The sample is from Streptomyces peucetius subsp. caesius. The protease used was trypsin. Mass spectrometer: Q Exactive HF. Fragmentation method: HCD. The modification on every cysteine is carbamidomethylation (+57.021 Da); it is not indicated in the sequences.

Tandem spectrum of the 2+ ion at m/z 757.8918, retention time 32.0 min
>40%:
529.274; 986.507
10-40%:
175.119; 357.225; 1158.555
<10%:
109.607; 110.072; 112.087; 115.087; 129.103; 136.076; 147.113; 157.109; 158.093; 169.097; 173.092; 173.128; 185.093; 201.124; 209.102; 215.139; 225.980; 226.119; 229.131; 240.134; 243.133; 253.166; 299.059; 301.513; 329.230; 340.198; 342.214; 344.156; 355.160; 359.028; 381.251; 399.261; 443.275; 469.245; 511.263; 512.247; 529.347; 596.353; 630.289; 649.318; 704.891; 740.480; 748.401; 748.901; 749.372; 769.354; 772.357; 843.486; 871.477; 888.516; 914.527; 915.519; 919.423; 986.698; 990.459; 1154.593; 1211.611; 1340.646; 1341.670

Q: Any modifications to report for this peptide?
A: No modification to report.

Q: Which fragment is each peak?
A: y1+ +R = 175.119, y5+ = 529.274, y8+ +GAD = 772.357, y9+ +F = 919.423, y10+ +A = 990.459, y12+ +PA = 1158.555, b2+ +SL = 201.124, b3+ +R = 357.225, b6+ +PAA = 596.353, b9+ +FGA = 871.477, b10+ +D = 986.507, b12+ +PA = 1154.593, b13+ +G = 1211.611, b14+ +E = 1340.646, y1-H2O+ = 157.109, y1-NH3+ = 158.093, y3-NH3+ = 344.156, y5-H2O+ = 511.263, y5-NH3+ = 512.247, y13-NH3++ = 649.318, b3-NH3+ = 340.198, a2+ = 173.128, a3+ = 329.230, a9+ = 843.486, precursor-NH3++ = 749.372, int(PA) = 169.097, int(PAG) = 226.119, int(PAA) = 240.134, int(ADPA) = 355.160, immonium R-NH3 = 112.087

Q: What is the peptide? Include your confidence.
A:
#1 SLRPAAFGADPAGER (99%)